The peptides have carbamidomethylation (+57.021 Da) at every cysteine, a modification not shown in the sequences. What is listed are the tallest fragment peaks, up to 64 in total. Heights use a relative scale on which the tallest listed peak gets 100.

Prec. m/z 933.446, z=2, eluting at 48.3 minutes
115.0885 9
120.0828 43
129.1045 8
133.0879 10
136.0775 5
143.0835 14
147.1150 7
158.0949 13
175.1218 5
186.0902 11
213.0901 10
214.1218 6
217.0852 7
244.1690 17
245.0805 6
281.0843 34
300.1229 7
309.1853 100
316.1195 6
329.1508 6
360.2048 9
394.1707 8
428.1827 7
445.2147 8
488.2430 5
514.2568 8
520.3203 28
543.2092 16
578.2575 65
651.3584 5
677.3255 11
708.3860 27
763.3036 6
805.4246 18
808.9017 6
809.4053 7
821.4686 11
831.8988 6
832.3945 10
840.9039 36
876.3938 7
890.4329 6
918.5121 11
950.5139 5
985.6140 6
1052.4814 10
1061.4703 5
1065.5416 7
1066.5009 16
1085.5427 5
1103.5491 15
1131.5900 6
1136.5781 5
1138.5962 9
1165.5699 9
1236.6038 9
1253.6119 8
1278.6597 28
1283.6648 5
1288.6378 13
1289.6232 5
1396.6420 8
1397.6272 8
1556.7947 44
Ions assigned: 136.0775 (immonium Y), 158.0949 (a2), 186.0902 (b2), 217.0852 (y2-64), 281.0843 (y2), 300.1229 (int PDS), 394.1707 (y3), 428.1827 (int PDSQ), 445.2147 (int PSIM[+15.9949]), 514.2568 (y5-64), 543.2092 (int PDSQD), 578.2575 (y5), 677.3255 (y6), 805.4246 (y7), 808.9017 (y15-64^2+), 809.4053 (y15-64^2+ isotope), 831.8988 (y15-18^2+), 832.3945 (y15-17^2+), 840.9039 (y15^2+), 918.5121 (y8), 1061.4703 (b10), 1138.5962 (y10), 1236.6038 (y11-17), 1288.6378 (b12)
Candidates: {"NAPDSQDGYIKVPSIM[+15.9949]D": 0.99}
Mods: oxidation on M16 | Molecular formula: C79H124N20O30S | Calculated monoisotopic mass: 1864.8513 Da | Bond coverage: 8 of 16 | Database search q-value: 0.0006 | Measured neutral mass: 1864.877 Da | Order not shown by the fragments: N1-A2, P3-D7, G8-Y9, P13-S14, M16-D17

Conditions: Proteins were digested with trypsin. Note that the data were acquired on Q Exactive HF-X with HCD fragmentation.